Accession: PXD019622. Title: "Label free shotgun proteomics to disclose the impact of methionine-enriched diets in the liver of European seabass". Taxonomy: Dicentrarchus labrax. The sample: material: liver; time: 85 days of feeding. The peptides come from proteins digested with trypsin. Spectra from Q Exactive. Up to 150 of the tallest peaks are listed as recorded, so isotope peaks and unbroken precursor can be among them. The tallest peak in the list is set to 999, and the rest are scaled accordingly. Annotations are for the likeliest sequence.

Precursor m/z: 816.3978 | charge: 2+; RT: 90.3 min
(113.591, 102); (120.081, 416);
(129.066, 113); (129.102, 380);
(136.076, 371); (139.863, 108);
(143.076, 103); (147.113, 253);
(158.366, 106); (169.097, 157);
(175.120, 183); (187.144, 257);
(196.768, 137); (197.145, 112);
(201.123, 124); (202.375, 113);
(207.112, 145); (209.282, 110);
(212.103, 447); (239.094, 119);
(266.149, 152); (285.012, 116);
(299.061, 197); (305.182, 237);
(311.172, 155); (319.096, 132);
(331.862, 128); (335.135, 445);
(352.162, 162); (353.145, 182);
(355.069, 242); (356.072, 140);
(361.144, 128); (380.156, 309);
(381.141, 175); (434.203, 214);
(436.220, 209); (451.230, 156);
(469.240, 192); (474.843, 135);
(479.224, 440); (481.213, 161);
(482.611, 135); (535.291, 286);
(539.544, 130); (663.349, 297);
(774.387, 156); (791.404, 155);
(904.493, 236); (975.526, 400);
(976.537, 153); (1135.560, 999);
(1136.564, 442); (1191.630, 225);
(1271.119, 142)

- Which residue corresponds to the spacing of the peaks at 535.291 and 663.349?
  A residue mass of 128.059, that of glutamine (Q), matches the observed gap of 128.058.

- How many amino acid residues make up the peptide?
  15 amino acid residues.

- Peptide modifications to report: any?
  Yes, it bears carbamidomethylation on C6.

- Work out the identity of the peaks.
  147.113 y1 +K, 305.182 y3 +GT, 436.220 y4 +M, 535.291 y5 +V, 663.349 y6 +Q, 791.404 y7 +Q, 904.493 y8 +L, 975.526 y9 +A, 1135.560 y10 +C[+57.0215], 129.102 y1-H2O, 774.387 y7-NH3, 380.156 b4-H2O, 381.141 b4-NH3, 479.224 b5-H2O, 311.172 int PNV, 976.537 y9 isotope, 1136.564 y10 isotope

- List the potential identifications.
  EGPNVC[+57.0215]ALQQVMGTK 0.99